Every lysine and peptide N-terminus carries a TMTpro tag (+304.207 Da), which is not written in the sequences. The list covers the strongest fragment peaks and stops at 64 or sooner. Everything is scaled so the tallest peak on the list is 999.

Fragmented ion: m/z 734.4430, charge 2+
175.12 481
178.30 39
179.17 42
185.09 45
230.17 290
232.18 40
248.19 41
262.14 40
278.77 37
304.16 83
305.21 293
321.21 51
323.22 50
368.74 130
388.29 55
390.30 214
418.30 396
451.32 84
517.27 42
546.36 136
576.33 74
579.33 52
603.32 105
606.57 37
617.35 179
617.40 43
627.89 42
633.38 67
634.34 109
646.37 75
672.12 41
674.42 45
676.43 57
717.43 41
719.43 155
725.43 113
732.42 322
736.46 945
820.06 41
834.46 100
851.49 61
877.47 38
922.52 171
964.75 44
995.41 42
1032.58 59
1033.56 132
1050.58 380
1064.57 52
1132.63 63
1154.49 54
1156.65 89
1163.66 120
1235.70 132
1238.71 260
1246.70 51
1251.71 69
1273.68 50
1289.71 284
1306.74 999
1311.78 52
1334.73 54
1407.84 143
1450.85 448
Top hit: IQADKER [99%]
Modified residues: only the fixed ones
Chemical formula: C51[13C]14H112N14[15N]4O19
Calculated mass: 1466.8702 Da
Precursor error: +0.8 ppm
Intensity explained: 45%
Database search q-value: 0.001
Neutral mass: 1466.871 Da
Order not fixed by the main ion series: none
Peak annotations: [(175.12, "y1"), (304.16, "y2"), (305.21, "cleaved tag"), (390.30, "a1"), (418.30, "b1"), (546.36, "b2"), (617.40, "b3"), (719.43, "y3-NH3"), (725.43, "precursor-H2O++"), (732.42, "b4"), (736.46, "y3"), (834.46, "y4-NH3"), (851.49, "y4"), (922.52, "y5"), (1032.58, "y6-H2O"), (1033.56, "y6-NH3"), (1050.58, "y6")]

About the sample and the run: Sampled organism(s): Mus musculus. Sample conditions: strain: C57BL/6J; genotype: wild type; mixed in run: ages 6, 15, 24 and 30 months. Proteins were proteolysed with trypsin. The data come from Orbitrap Fusion Lumos.